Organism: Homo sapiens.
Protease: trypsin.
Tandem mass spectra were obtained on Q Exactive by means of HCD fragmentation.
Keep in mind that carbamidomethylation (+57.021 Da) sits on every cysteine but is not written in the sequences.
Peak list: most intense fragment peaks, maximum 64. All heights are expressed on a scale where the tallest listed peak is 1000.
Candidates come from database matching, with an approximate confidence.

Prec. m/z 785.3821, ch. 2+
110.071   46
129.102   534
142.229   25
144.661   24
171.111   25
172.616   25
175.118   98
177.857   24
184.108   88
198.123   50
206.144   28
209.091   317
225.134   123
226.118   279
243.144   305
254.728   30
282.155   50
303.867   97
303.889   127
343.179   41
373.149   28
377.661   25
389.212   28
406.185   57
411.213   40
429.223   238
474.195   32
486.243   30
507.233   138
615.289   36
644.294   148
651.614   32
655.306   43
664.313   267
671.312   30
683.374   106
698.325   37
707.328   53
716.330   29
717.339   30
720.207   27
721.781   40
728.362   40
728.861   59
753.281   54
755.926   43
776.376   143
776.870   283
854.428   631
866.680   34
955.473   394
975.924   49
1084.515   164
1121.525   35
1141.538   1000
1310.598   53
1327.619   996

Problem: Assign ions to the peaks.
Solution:
- 175.118: y1+ +R
- 406.185: y3+ +AC
- 507.233: y4+ +T
- 644.294: y5+ +H
- 854.428: y7+ +PL
- 955.473: y8+ +T
- 1084.515: y9+ +E
- 1141.538: y10+ +G
- 1327.619: y11+ +W
- 664.313: y11++
- 728.362: y12++ +K
- 243.144: b2+ +NK
- 429.223: b3+ +W
- 486.243: b4+ +G
- 615.289: b5+ +E
- 716.330: b6+ +T
- 698.325: b12++
- 1310.598: y11-NH3+
- 655.306: y11-H2O++
- 225.134: b2-H2O+
- 226.118: b2-NH3+
- 411.213: b3-H2O+
- 776.376: parent-H2O++
- 776.870: parent-NH3++
- 373.149: int(WGE)
- 474.195: int(WGET)
- 110.071: H immonium
- 728.861: y12++ iso1

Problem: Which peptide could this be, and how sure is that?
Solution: NKWGETPLHTACR, 99%

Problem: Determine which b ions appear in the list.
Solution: b2, b3, b4, b5, b6 and b12.

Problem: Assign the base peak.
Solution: m/z 1141.538, ion y10+, the last 10 residues (GETPLHTACR), charge 1+.

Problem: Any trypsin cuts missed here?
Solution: Yes, 1; the enzyme did not cut after K2.

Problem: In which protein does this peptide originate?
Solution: Rabankyrin-5 (ANKFY1, Q9P2R3), residues 488 to 500.